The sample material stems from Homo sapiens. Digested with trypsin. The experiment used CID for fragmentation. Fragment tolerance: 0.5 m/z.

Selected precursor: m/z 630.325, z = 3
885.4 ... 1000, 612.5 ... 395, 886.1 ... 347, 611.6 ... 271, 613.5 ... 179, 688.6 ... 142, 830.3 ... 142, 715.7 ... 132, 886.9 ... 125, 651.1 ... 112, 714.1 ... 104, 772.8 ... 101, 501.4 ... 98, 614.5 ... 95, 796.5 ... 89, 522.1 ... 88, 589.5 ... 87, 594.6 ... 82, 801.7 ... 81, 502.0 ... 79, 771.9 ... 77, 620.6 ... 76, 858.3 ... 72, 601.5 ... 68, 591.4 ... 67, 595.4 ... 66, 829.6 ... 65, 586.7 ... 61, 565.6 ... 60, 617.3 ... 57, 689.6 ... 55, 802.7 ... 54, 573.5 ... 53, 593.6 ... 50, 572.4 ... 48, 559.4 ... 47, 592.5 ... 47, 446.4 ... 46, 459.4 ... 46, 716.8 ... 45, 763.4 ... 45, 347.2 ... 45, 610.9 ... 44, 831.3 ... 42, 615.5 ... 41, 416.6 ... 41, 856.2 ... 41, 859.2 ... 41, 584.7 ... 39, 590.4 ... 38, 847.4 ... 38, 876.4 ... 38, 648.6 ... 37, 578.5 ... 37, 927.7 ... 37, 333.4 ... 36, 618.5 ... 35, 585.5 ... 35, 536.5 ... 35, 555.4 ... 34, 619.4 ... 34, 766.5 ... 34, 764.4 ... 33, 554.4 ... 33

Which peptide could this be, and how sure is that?
C(+71.04)GDLEEELKIVTNNLK [0.90]

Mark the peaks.
347.2 is b3, 522.1 is y9++, 589.5 is y5 or b5, 651.1 is y11++ or b11++, 688.6 is y6, 689.6 is y6 M+1, 715.7 is y12++, 801.7 is y7, 802.7 is y7 M+1, 847.4 is b7